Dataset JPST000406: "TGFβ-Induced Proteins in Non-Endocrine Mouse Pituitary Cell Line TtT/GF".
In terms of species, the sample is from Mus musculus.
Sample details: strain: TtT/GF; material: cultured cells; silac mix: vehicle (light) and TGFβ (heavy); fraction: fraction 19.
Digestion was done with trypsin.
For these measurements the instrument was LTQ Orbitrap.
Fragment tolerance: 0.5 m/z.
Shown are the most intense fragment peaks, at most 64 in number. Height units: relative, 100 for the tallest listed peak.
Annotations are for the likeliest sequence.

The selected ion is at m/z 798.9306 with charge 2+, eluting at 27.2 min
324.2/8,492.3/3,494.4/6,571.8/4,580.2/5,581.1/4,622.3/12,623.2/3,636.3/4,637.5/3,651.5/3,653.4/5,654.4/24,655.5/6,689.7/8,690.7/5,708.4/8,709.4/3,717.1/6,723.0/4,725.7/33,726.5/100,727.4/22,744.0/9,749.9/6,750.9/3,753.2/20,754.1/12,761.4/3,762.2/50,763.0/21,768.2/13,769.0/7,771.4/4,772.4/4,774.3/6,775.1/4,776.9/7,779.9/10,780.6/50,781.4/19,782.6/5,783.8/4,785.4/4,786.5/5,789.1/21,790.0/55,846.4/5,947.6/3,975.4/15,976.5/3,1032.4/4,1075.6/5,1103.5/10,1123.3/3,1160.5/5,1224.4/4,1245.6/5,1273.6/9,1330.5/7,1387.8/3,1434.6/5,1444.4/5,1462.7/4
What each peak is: 324.2 is y4; 494.4 is y6 +GL; 622.3 is y8 +GA; 1224.4 is y16; 1434.6 is y18 +PI; 846.4 is b10; 975.4 is b11 +E; 1032.4 is b12 +G; 1103.5 is b13 +A; 1160.5 is b14 +G; 1273.6 is b15 +L; 1330.5 is b16 +G; 1387.8 is b17 +G; 771.4 is b9-H2O; 761.4 is a9; 1075.6 is a13; 1245.6 is a15; 790.0 is precursor-H2O^2+; 623.2 is y8 13C; 976.5 is b11 13C
Top hit: R[Label:13C(6)]PITGGSGGGEGAGLGGGK[Label:13C(6)]
Reliability: secure
PTMs: a heavy SILAC label on R1 and a heavy SILAC label on K19 | Formula: C52[13C]12H109N23O24 | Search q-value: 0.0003 | Source protein: Four and a half LIM domains protein 3 (Fhl3, Q9R059) | Position in protein: 226-244 | Protein's organism: Mus musculus